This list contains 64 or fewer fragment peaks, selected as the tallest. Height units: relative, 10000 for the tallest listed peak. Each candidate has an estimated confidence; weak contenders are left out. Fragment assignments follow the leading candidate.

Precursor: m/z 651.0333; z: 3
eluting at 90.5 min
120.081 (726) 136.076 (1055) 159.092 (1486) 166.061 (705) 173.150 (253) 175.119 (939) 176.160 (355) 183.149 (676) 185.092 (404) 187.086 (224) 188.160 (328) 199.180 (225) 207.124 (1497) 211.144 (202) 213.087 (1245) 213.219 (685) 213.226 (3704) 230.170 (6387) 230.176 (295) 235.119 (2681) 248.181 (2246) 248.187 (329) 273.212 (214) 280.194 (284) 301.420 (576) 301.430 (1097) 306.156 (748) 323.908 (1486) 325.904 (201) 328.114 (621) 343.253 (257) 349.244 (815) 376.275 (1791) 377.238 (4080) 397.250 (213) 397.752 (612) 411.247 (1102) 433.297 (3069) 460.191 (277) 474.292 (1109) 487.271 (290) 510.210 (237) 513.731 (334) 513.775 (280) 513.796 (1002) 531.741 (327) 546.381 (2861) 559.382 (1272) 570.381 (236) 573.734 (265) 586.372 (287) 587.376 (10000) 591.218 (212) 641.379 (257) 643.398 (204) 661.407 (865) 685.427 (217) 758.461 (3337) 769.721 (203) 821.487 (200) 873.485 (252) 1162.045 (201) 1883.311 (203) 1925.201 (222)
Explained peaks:
376.275,y1+ +K(tmt)
433.297,y2+ +G
546.381,y3+ +I
661.407,y4+ +D
758.461,y5+ +P
873.485,y6+ +D
377.238,b1+ +(tmt)-F
474.292,b2+ +P
587.376,b3+ +L
821.487,b5+ +PH
411.247,b5++
643.398,y4-H2O+
349.244,a1+
559.382,a3+
183.149,internal-PL-CO
185.092,internal-DP-CO
207.124,internal-PH-CO
211.144,internal-PL
213.087,internal-DP
235.119,internal-PH
306.156,internal-PHA
328.114,internal-DPD
510.210,internal-HAWD
120.081,immonium F
159.092,immonium W
230.170,intact tag
Proposed sequence: (tmt)-FPLPHAWDPDIGK(tmt) [0.99]
Mods: a TMT 6/10/11-plex tag on the N-terminus and a TMT 6/10/11-plex tag on K13
Theoretical neutral mass: 1950.0769 Da
Error: +0.6 ppm
Share of listed intensity explained: 69%
Backbone bonds with an ion: 10 of 12
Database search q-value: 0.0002
Source protein: Protocadherin gamma A12 (Pcdhga12, Q91XY7)
Taxon: Mus musculus

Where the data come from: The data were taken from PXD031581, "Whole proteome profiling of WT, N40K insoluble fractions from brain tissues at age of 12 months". The sample comes from Mus musculus. Conditions of this sample: run type: fraction series; material: hippocampus; time: 12 months of age; extract: RIPA-insoluble fraction (8 M urea, 2% SDS); tmt mix: wild type and N40K transgenic; fraction: 28. enzyme=trypsin. The spectra come from Q Exactive HF, and fragmentation was by HCD.